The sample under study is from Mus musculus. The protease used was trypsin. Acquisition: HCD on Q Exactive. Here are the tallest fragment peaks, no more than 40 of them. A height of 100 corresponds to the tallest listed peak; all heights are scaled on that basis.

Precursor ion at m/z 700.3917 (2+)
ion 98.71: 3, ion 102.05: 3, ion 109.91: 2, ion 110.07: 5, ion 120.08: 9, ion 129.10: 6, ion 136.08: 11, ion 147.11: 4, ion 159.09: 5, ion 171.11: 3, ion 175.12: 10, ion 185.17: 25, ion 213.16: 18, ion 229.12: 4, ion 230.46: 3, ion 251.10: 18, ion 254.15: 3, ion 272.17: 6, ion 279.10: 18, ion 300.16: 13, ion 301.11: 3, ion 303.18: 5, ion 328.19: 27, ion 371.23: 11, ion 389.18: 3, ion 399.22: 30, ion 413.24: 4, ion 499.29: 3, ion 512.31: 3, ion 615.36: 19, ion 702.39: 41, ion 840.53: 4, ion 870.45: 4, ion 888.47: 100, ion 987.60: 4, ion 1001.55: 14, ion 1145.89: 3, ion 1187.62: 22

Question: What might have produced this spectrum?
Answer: VLDAIWSGAALGAR (0.99)

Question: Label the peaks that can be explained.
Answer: 159.09 is immonium W | 171.11 is internal-LG | 175.12 is y1 | 185.17 is a2 | 213.16 is b2 | 229.12 is internal-LD | 300.16 is internal-LDA | 303.18 is y3 | 328.19 is b3 | 371.23 is a4 | 399.22 is b4 | 413.24 is internal-LDAI | 512.31 is b5 | 615.36 is y7 | 702.39 is y8 | 888.47 is y9 | 1001.55 is y10 | 1187.62 is y12

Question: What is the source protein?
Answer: Nucleolar protein 9 (Nop9, Q8BMC4), residues 564 to 577.

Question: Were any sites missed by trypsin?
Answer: Missed sites: 0.

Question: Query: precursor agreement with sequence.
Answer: The calculated m/z is 700.3883, so the error is +4.9 ppm.

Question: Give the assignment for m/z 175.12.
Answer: m/z 175.12: y1, the last residue (R), charge 1+.